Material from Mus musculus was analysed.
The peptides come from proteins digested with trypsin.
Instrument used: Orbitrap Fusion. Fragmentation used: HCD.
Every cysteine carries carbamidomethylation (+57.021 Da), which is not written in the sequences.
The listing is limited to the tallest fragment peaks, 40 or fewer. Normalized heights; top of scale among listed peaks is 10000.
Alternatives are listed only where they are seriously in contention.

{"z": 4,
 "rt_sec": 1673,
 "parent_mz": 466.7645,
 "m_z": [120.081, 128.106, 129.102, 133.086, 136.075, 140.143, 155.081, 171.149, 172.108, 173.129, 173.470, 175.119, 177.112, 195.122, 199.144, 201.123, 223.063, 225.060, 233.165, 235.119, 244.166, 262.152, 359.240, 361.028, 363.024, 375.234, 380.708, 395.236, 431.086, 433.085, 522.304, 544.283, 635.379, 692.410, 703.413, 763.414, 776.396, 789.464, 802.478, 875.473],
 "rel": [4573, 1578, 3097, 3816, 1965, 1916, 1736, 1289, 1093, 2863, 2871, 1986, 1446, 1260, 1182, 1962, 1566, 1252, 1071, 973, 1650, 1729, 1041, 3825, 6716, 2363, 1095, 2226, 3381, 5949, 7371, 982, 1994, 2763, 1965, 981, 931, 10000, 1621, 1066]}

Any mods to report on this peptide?
Yes. To be listed: a diglycine remnant of ubiquitin on K8.

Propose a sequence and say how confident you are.
VTPHGLEK[GG]VPGIFISR (confidence 0.99)

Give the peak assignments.
789.464 is y7, 522.304 is y4, 120.081 is imm(F), 173.129 is a2, 692.410 is y6, 375.234 is y3, 395.236 is y7^2, 635.379 is y5, 175.119 is y1, 201.123 is b2, 155.081 is int(PG), 262.152 is y2, 235.119 is int(PH)

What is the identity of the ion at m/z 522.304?
m/z 522.304 corresponds to y4, i.e. the last 4 residues (FISR), charge 1+.